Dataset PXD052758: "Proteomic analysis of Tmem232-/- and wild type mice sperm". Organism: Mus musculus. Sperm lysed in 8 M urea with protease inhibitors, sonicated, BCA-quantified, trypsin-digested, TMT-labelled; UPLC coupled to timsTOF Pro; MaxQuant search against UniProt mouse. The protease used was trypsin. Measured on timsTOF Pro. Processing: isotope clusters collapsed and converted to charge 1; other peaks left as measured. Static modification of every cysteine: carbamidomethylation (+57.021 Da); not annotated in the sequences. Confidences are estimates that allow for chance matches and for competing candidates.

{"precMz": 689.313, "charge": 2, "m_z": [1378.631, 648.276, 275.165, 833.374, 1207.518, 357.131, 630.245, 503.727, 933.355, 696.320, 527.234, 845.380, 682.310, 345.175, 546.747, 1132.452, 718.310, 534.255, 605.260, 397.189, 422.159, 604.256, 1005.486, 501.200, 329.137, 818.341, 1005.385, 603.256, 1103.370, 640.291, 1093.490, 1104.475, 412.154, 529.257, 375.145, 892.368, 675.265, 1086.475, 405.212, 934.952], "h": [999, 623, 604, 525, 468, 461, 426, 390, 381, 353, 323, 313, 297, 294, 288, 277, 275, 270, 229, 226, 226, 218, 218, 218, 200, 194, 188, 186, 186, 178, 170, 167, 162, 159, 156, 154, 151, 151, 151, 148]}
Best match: VADSTAHYEEAGK
Assignment confidence: probable
Elemental formula: C58H88N16O23
Calculated mass: 1376.6208 Da
Cleavages seen: 6 of 12
Species: Mus musculus
Residues whose order the peaks leave open: V1-A2, S4-A6, A11-K13
Marked peaks:
- 275.165: y3
- 696.320: y6
- 833.374: y7
- 546.747: y10²⁺
- 1207.518: y11
- 604.256: y11²⁺
- 682.310: b7
- 845.380: b8
- 527.234: b6-H2O